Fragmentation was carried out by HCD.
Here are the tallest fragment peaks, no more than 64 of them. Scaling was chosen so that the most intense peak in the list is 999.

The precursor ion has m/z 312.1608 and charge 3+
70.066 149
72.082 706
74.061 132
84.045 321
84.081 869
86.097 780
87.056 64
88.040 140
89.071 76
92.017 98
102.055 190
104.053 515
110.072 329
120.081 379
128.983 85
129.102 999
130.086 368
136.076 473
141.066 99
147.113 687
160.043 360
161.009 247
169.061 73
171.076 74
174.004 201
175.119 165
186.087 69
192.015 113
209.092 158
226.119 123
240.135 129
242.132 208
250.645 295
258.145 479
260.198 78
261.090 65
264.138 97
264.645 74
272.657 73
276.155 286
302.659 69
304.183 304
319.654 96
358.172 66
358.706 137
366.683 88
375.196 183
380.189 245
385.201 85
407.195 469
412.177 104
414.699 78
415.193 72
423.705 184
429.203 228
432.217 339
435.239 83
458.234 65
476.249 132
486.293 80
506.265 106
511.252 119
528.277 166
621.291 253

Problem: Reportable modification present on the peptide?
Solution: Modifications to report: none.

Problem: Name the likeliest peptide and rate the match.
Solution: ANKDVMEK
How sure: 99%
Other contenders: none close

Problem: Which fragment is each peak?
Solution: 72.082 [immonium V], 74.061 [y1^2], 84.045 [immonium E-H2O], 84.081 [immonium K-NH3], 87.056 [immonium N], 88.040 [immonium D], 102.055 [immonium E], 104.053 [immonium M], 129.102 [y1-H2O], 130.086 [y1-NH3], 147.113 [y1], 169.061 [b2-NH3], 186.087 [b2], 258.145 [y2-H2O], 264.645 [b5^2], 276.155 [y2], 358.172 [internal-NKD], 366.683 [y6-NH3^2], 375.196 [y6^2], 407.195 [y3], 423.705 [y7-NH3^2], 432.217 [y7^2], 506.265 [y4], 511.252 [b5-NH3], 528.277 [b5], 621.291 [y5]